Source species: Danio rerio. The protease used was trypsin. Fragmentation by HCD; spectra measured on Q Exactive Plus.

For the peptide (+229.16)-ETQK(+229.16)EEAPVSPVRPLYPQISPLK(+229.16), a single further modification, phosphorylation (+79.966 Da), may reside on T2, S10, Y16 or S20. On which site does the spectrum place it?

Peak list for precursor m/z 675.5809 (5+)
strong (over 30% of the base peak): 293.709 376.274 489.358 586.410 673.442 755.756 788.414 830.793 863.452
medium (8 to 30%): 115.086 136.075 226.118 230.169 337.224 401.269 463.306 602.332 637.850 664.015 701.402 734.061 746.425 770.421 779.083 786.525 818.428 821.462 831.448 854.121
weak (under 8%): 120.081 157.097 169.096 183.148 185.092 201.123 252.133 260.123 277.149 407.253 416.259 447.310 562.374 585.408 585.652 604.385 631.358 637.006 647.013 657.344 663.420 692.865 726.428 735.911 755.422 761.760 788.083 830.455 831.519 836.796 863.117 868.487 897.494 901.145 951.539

A fit to b13³⁺ at 664.015 and b15³⁺ at 734.061 is obtained with S10 and not with Y16. b6²⁺ at 602.332, b7²⁺ at 637.850 and b9²⁺ at 735.911 can be explained by S10 but not by T2. y4 at 673.442, b16³⁺ at 788.414 and b18³⁺ at 863.452 can be explained by S10 but not by S20. Modification site S10, peptide (+229.16)-ETQK(+229.16)EEAPVS(+79.97)PVRPLYPQISPLK(+229.16).

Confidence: 98%
Matched peaks:
| m/z | ion |
|---|---|
| 376.274 | y1 |
| 489.358 | y2 |
| 586.410 | y3 |
| 293.709 | y3²⁺ |
| 673.442 | y4 |
| 337.224 | y4²⁺ |
| 786.525 | y5 |
| 602.332 | b6²⁺ |
| 637.850 | b7²⁺ |
| 735.911 | b9²⁺ |
| 664.015 | b13³⁺ |
| 734.061 | b15³⁺ |
| 788.414 | b16³⁺ |
| 863.452 | b18³⁺ |
| 901.145 | b19³⁺ |
| 770.421 | b10-H3PO4²⁺ |
| 868.487 | b12-H3PO4²⁺ |
| 157.097 | SP-CO internal |
| 169.096 | AP internal |
| 185.092 | SP internal |
| 201.123 | IS internal |
| 226.118 | PQ internal |
| 726.428 | PVRPLY internal |
| 136.075 | imm. Y |
| 230.169 | whole tag |